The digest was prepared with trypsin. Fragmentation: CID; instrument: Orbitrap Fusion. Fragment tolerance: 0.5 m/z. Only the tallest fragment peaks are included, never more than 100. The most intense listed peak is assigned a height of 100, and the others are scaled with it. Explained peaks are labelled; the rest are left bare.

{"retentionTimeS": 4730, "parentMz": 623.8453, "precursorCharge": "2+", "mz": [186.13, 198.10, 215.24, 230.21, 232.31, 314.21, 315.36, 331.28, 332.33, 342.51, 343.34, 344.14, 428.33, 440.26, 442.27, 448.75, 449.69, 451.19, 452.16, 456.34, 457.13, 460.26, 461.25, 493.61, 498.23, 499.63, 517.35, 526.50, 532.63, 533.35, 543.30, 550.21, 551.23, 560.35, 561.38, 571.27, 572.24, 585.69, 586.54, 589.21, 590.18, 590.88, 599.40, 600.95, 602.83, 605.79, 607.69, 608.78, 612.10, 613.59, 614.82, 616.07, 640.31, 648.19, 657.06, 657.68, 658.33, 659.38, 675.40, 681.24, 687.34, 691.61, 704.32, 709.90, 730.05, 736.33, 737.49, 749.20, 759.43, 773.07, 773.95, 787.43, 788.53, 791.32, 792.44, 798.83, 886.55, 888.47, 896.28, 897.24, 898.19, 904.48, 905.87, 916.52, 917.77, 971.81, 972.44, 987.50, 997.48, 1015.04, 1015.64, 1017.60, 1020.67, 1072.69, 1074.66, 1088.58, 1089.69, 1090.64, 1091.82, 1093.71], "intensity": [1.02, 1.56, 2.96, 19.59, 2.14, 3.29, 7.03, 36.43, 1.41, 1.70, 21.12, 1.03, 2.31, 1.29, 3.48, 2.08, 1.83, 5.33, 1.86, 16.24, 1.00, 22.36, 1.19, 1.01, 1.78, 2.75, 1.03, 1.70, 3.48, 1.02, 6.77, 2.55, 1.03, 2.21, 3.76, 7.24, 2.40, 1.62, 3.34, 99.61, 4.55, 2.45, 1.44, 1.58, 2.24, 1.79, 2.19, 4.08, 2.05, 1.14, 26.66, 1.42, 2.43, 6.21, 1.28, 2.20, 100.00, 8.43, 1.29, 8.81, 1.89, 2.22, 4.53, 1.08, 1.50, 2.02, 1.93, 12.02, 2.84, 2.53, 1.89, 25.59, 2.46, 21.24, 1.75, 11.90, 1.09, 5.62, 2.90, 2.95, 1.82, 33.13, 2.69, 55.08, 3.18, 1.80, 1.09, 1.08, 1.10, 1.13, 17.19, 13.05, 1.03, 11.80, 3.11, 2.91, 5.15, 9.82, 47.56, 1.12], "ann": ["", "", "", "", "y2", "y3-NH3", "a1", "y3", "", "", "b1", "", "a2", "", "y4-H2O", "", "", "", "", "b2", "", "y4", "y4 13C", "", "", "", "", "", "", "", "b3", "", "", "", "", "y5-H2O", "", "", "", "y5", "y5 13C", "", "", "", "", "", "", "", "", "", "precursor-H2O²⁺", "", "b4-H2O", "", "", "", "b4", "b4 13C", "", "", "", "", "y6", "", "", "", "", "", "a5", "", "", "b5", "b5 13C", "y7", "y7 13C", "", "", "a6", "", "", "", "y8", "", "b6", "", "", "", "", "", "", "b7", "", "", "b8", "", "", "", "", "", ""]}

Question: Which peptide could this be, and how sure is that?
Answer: (tmt)-LLSDEEVGR (confidence 0.99)

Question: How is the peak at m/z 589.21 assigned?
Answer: That peak, m/z 589.21, is y5: the last 5 residues (EEVGR), charge 1+.

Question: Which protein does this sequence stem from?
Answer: Proteasome subunit alpha type (PAPYR_8417, A0ABQ8UFB7), residues 218 to 226.

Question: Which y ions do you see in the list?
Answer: y2, y3, y4, y5, y6, y7 and y8.